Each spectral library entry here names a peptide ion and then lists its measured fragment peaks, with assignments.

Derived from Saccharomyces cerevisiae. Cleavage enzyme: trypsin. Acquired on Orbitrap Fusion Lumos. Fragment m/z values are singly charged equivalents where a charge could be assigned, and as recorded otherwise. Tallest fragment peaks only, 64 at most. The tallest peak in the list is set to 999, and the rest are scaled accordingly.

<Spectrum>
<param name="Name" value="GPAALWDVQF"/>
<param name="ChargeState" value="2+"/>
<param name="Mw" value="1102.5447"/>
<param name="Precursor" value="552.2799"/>
<m_z>1006.5247 1006.1086 1005.9872 914.3651 893.4363 810.4159 713.1170 711.3468 693.3362 596.3190 586.0605 535.2905 532.7753 525.2673 507.2967 483.2334 467.2673 453.2462 453.1764 441.2833 436.2207 415.1978 410.2406 408.1873 389.1483 382.2461 367.2343 350.1356 343.1620 333.5732 318.1131 309.9575 306.1462 302.1141 297.1567 294.1453 279.0982 277.1189 276.1348 268.1635 247.0746 245.8035 245.1271 240.1335 235.1079 231.1130 228.1346 226.1188 225.7108 217.4282 215.1028 214.1185 207.1129 206.0958 188.1701 187.1079 184.7989 184.7348 183.1489</m_z>
<h>190 166 214 178 332 585 162 999 401 457 190 171 161 195 278 188 161 376 174 390 212 215 999 169 279 505 287 524 214 141 235 156 185 320 510 391 299 770 933 734 236 140 169 164 248 338 250 462 157 138 217 188 231 128 135 328 135 137 386</h>
<ion>"" "" "" "" "" "b8" "" "b7" "b7-H2O" "b6" "" "" "" "" "" "" "" "" "" "" "" "int LWD" "b5" "" "" "a5" "" "" "int DVQ" "" "" "" "" "" "b4" "y2" "" "y2-NH3" "y2-H2O" "" "" "" "" "int PAA" "" "" "" "b3" "" "" "" "" "" "" "" "" "" "" ""</ion>
</Spectrum>
Estimated confidence: 0.99

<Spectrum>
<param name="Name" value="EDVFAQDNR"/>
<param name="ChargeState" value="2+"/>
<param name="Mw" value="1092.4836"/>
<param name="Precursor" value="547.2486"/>
<m_z>1260.5955 964.4471 865.4061 849.4214 750.3532 733.3246 696.3558 671.2773 625.2929 603.2850 586.2589 568.2469 532.2479 529.1538 519.1698 515.2219 511.1435 503.1380 501.1596 494.1172 485.1277 473.2044 460.1318 457.1334 445.2091 442.1217 429.1747 418.2405 411.0798 404.1894 401.0952 387.1631 383.0847 375.6805 359.0848 344.1454 326.1352 316.1497 298.1402 294.1818 290.1477 289.1623 288.0486 280.1294 272.1357 247.1441 245.0770 242.1132 240.1343 227.1027 227.0664 224.1031 219.1493 219.1131 217.0818 207.0765 201.1238 199.0713 191.1180 187.1080 185.0924 183.1497 183.1134 181.0609</m_z>
<h>122 38 16 199 999 40 25 24 28 850 50 31 340 202 54 70 75 121 40 44 173 48 17 16 30 50 15 18 81 113 17 18 22 24 70 91 73 19 90 19 18 338 18 44 31 29 439 16 16 27 160 19 56 44 72 67 26 83 53 21 27 19 19 35</h>
<ion>"" "y8" "" "y7" "y6" "y6-NH3" "" "" "" "y5" "y5-NH3" "" "y4" "" "" "y4-NH3" "" "" "" "" "" "b4-H2O" "" "" "" "" "int AQDN" "" "" "y3" "" "y3-NH3" "" "y6++" "" "b3" "b3-H2O" "a3" "" "" "" "y2" "" "" "y2-NH3" "int VF" "b2" "" "" "" "b2-H2O" "" "int VF-CO" "int FA" "a2" "" "" "" "int FA-CO" "" "" "" "" ""</ion>
</Spectrum>
Estimated confidence: 0.99